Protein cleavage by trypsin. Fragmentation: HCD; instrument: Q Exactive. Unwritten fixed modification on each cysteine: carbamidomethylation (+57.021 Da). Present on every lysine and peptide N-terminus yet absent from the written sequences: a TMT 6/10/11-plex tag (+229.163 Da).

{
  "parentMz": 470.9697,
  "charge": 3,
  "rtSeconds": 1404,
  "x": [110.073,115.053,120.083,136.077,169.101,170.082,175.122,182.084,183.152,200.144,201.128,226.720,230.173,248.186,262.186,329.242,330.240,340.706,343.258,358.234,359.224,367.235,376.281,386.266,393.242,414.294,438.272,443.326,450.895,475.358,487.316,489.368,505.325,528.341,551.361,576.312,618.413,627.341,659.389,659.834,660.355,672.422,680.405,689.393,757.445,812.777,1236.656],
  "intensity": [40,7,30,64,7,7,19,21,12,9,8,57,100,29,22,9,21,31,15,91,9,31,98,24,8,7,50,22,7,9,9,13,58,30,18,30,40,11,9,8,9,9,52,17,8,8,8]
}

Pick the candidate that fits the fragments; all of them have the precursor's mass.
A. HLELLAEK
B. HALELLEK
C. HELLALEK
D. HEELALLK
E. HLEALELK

HALELLEK, labeled B.

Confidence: 99%
Ions assigned:
230.173 cleaved tag
376.281 y1
505.325 y2
680.405 b4
438.272 b2
110.073 Imm-H
618.413 y3
367.235 b1
340.706 b4 2+
551.361 b3
487.316 y6 2+